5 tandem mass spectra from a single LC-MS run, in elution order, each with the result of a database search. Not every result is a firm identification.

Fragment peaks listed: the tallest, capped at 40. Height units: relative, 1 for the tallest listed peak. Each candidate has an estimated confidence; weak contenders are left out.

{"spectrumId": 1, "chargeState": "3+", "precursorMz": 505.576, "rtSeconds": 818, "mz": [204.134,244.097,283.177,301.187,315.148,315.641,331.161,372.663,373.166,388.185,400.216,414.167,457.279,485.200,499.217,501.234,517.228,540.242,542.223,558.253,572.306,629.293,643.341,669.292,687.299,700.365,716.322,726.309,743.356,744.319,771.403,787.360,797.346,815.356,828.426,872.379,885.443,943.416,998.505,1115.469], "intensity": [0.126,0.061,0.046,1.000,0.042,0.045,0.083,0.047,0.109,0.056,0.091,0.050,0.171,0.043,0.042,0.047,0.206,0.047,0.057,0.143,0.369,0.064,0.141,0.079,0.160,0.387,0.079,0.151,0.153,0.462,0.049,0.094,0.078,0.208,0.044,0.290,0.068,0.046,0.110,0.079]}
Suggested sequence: unidentified

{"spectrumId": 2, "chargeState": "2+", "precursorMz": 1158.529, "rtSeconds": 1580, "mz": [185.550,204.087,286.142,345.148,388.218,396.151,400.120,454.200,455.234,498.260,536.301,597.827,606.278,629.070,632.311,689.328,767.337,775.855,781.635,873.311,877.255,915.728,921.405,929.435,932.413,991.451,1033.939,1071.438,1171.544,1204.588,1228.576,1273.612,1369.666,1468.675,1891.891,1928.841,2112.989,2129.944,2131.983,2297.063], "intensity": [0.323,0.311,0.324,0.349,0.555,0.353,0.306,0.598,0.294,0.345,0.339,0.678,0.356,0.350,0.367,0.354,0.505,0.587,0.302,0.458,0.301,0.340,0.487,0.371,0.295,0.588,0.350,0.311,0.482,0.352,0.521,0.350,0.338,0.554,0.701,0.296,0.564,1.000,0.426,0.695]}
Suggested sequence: not identified

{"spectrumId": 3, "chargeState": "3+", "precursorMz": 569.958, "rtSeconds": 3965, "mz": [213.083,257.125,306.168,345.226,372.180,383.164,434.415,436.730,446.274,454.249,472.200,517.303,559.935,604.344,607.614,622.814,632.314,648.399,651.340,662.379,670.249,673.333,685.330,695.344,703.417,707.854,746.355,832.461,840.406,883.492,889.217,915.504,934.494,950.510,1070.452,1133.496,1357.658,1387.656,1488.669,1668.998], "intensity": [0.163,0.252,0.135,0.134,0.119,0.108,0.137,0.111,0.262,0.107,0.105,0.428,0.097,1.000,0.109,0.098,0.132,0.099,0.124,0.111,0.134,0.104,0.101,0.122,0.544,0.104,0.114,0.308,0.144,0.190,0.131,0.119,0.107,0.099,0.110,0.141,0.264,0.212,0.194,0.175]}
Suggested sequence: ETSTAVWTEVSATVAR
Confidence in the match: fairly confident
Next best: nothing close
Mods: none; Protein: Titin (Ttn, A0A8I5ZUN3); Stretches of unproven order: E1-T8, V14-R16
Annotated peaks: b2-H2O = 213.083 | y3 = 345.226 | y4 = 446.274 | b5-H2O = 472.200 | y5 = 517.303 | y6 = 604.344 | y7 = 703.417 | y8 = 832.461 | y9-H2O = 915.504

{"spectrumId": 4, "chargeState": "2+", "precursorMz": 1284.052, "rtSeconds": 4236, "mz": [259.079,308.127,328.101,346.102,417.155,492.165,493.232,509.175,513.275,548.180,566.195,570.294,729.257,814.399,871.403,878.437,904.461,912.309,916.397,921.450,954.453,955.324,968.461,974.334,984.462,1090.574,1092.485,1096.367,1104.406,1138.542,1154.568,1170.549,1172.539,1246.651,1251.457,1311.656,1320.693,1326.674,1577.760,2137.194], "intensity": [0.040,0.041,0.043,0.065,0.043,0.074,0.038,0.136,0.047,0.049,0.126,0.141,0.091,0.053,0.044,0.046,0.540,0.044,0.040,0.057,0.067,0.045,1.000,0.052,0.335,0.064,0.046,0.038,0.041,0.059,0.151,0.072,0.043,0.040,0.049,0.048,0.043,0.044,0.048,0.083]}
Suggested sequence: no reliable match

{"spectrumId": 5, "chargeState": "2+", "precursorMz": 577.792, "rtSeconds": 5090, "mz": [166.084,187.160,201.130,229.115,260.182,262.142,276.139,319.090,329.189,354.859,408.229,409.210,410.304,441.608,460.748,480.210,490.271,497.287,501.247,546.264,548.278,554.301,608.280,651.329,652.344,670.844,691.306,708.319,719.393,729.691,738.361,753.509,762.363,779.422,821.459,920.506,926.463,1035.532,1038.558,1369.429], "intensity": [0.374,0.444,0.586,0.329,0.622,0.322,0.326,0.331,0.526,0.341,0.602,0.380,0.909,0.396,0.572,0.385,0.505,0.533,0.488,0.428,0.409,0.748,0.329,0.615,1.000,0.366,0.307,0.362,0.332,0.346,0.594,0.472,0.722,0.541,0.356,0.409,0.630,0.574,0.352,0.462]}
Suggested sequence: no peptide assigned

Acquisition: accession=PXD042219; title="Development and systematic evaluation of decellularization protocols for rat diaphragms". The sample was sourced from Rattus norvegicus. Digestion protease: trypsin. Data were collected on impact II.